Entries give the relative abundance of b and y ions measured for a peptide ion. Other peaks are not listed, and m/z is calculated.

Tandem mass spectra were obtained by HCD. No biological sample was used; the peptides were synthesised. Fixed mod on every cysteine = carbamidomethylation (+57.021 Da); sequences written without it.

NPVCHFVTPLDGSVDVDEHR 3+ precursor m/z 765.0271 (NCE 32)
770.3428 100.0 [y6]
1128.4916 91.2 [y10]
1013.4647 86.1 [y9]
655.3158 72.0 [y5]
955.4454 61.6 [b8]
441.2205 45.5 [y3]
175.1190 43.9 [y1]
869.4112 43.1 [y7]
869.4169 43.1 [b16²⁺]
956.4432 36.7 [y8]
608.2609 36.0 [b5]
312.1779 35.0 [y2]
669.8179 30.0 [y12²⁺]
1338.6284 28.6 [y12]
755.3293 28.1 [b6]
556.2474 24.5 [y4]
311.1714 19.3 [b3]
564.7495 17.6 [y10²⁺]
507.2360 15.8 [y9²⁺]
427.7025 13.6 [b7²⁺]
669.3190 13.3 [b12²⁺]
1241.5757 12.9 [y11]

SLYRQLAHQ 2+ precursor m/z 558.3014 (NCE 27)
147.0764 100.0 [y1]
832.4676 44.9 [b7]
485.2669 38.9 [b8²⁺]
969.5265 36.9 [b8]
284.1353 16.6 [y2]
761.4304 10.1 [b6]
355.1725 6.1 [y3]
201.1234 2.3 [b2]
458.2434 2.1 [y7²⁺]
752.4162 1.8 [y6]
520.2878 1.7 [b4]
648.3464 1.7 [b5]
468.2565 1.3 [y4]
596.3151 1.1 [y5]
514.7855 1.0 [y8²⁺]

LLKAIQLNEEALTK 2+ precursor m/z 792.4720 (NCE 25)
679.3879 100.0 [y12²⁺]
1229.6736 46.4 [y11]
1045.5524 46.3 [y9]
426.3075 38.8 [b4]
1158.6365 36.0 [y10]
539.3915 26.7 [b5]
917.4938 25.0 [y8]
804.4098 22.1 [y7]
248.1605 18.4 [y2]
735.9299 17.4 [y13²⁺]
667.4501 13.2 [b6]
355.2704 11.6 [b3]
780.5342 11.2 [b7]
1357.7686 10.4 [y12]
432.2816 10.1 [y4]
1336.7834 8.4 [b12]
227.1754 7.4 [b2]
361.2445 6.9 [y3]
147.1128 6.7 [y1]
1223.6995 5.8 [b11]
561.3243 5.4 [y5]
1152.6624 5.1 [b10]
690.3668 4.8 [y6]
1437.8312 4.4 [b13]
719.4192 3.3 [b13²⁺]
612.3533 2.9 [b11²⁺]
894.5771 2.2 [b8]
1023.6197 2.0 [b9]
668.8954 1.1 [b12²⁺]
576.8348 0.7 [b10²⁺]

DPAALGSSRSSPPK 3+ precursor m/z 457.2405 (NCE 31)
543.7988 100.0 [y11²⁺]
579.3173 99.2 [y12²⁺]
451.7382 89.5 [y9²⁺]
508.2802 89.1 [y10²⁺]
284.1241 57.5 [b3]
213.0870 55.5 [b2]
341.2183 36.7 [y3]
147.1128 35.5 [y1]
902.4690 35.2 [y9]
355.1612 22.7 [b4]
244.1656 21.8 [y2]
845.4476 7.4 [y8]
171.1128 6.6 [y3²⁺]
468.2453 6.4 [b5]
423.2274 6.4 [y8²⁺]
258.1448 5.3 [y5²⁺]
758.4155 4.8 [y7]
1015.5531 4.7 [y10]
612.2988 4.2 [b7]
612.3044 4.2 [b13²⁺]
515.2824 4.0 [y5]
627.8437 3.7 [y13²⁺]

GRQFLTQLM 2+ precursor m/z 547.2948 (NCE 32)
831.4471 100.0 [b7]
150.0583 42.9 [y1]
602.3409 36.7 [b5]
263.1424 25.1 [y2]
703.3886 20.8 [b6]
944.5312 17.1 [b8]
489.2568 11.3 [b4]
245.1321 8.8 [b4²⁺]
352.1979 7.4 [b6²⁺]
416.2272 6.2 [b7²⁺]
342.1884 3.6 [b3]